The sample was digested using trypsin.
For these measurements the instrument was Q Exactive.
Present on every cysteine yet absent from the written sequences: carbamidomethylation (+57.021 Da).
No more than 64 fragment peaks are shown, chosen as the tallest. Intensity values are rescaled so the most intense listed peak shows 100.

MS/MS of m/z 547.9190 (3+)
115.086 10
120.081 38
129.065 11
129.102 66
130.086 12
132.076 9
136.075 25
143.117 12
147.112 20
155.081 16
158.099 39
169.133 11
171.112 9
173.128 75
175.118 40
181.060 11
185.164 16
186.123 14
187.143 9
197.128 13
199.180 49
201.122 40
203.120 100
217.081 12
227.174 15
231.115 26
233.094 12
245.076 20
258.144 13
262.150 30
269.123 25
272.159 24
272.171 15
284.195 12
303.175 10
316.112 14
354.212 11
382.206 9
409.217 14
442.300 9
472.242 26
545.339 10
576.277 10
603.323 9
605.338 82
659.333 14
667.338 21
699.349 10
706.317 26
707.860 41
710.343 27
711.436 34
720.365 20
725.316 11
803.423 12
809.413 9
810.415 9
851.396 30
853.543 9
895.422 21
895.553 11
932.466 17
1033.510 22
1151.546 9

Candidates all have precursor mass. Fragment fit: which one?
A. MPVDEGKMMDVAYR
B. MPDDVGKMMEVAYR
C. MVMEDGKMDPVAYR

C, namely MVMEDGKMDPVAYR.

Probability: 99%
Peaks accounted for:
y1+ 175.118
y3+ 409.217
y5+ 605.338
y5++ 303.175
y6+ 720.365
y10+ 1151.546
y10++ 576.277
y12++ 706.317
b2+ 231.115
b13-H2O++ 725.316
a2+ 203.120
imm. Y 136.075